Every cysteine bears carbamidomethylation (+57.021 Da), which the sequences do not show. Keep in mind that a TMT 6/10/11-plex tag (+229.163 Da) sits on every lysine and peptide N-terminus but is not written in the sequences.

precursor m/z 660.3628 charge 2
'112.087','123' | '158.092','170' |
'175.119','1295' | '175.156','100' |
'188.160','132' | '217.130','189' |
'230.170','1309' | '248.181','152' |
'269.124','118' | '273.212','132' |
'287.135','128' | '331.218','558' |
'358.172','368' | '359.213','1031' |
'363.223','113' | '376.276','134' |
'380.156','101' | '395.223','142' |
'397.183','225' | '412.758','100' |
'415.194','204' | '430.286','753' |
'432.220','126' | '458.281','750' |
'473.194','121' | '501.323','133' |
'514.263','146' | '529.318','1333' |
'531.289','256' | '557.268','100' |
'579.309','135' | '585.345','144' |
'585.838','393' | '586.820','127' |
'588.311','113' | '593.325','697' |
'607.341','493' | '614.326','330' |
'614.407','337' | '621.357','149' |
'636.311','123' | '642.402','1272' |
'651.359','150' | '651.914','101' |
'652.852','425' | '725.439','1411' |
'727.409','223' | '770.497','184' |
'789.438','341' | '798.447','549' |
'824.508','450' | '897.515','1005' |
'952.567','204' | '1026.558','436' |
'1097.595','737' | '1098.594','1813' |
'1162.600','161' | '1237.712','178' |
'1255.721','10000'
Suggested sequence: EVALM[Oxidation]VQER (0.99)
PTMs: oxidation on M5
Theoretical neutral mass: 1318.7118 Da
Error: -0.6 ppm
Explained intensity: 44%
Bond coverage: 7 of 8
Peak labels: 725.439 b5-CH4SO+, 529.318 b3+, 230.170 cleaved tag, 175.119 y1+, 642.402 b4+, 359.213 b1+, 897.515 y8-CH4SO+, 430.286 a2+, 458.281 b2+, 331.218 a1+, 798.447 y7-CH4SO+, 824.508 b6-CH4SO+, 789.438 b5+, 614.407 a4+, 614.326 y5-CH4SO+, 531.289 y4+, 727.409 y6-CH4SO+, 952.567 b7-CH4SO+, 415.194 y3-NH3+, 158.092 y1-NH3+, 651.359 precursor-H2O++, 514.263 y4-NH3+, 501.323 a3+, 287.135 y2-NH3+, 432.220 y3+, 112.087 imm(R-NH3)

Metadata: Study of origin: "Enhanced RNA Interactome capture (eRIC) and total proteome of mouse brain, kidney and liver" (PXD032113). The sample under study is from Mus musculus. Sample details: strain: C57BL/6J; genotype: wild type. The digestion used trypsin. Instrument: Orbitrap Fusion Lumos.